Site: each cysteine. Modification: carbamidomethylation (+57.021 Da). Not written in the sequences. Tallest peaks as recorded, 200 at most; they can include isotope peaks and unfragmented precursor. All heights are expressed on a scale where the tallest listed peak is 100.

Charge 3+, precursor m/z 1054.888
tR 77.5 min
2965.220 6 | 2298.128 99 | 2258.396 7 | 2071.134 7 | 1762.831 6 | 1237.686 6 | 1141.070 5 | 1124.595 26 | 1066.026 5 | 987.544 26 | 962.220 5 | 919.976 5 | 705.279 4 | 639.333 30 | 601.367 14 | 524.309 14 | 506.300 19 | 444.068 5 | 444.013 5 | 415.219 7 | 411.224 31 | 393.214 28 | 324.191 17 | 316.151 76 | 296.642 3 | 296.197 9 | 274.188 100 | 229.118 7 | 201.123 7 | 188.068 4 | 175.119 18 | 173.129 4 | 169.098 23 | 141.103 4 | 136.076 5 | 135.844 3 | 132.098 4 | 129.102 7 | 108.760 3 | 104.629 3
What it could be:
1. (-17.03)-QLVSLDLIPAYEDENKNIHGTIDVLDVR: 90%
Calculated monoisotopic mass: 3161.6245 Da | Matched intensity: 87% | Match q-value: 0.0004 | Observed mass: 3161.642 Da
Fragment matches: 136.08 Y immonium, 141.10 int(PA-CO), 169.10 int(PA), 173.13 int(SL-CO), 175.12 y1, 201.12 int(SL), 229.12 int(LD), 274.19 y2, 296.20 a3, 316.15 int(SLD), 324.19 b3, 393.21 b4-H2O, 411.22 b4, 415.22 int(VSLD), 506.30 b5-H2O, 524.31 b5, 601.37 y5, 639.33 b6, 987.54 y9, 1124.60 y10, 1237.69 y11, 2298.13 y20

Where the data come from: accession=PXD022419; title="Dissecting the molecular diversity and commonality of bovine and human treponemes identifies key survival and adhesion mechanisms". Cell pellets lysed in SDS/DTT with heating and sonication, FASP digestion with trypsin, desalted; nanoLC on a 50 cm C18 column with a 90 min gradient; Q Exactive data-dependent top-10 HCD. Experimental condition: material: cell pellet. Cleaved with trypsin. Mass spectrometer: Q Exactive.